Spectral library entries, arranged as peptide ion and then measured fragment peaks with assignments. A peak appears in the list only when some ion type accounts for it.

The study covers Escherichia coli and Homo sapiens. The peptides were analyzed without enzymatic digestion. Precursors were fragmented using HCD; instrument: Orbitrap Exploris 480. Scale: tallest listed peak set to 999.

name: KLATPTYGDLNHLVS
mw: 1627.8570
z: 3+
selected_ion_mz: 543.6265
mz_values: [110.07, 136.08, 171.11, 185.13, 199.11, 205.12, 251.15, 252.11, 313.22, 396.26, 414.27, 455.26, 509.25, 569.30, 579.31, 594.36, 612.37, 647.33, 650.33, 656.34, 704.37, 712.88, 775.44, 797.41, 854.43, 947.48, 1017.49, 1174.61]
intensity_values: [603, 999, 101, 77, 54, 47, 63, 66, 47, 138, 254, 45, 60, 57, 54, 355, 399, 46, 200, 247, 53, 80, 60, 57, 175, 99, 65, 276]
assignment: ["imm. H", "imm. Y", "internal TP-CO", "internal LA", "internal TP", "y2", "internal HL", "internal NH", "b3", "b4-H2O", "b4", "y4", "y9^2", "y5", "b11-NH3^2", "b6-H2O", "b6", "b12-H2O^2", "y12-NH3^2", "b12^2", "b13-NH3^2", "b13^2", "b7", "y7", "y8", "b9", "y9", "b11"]
Probability: 99%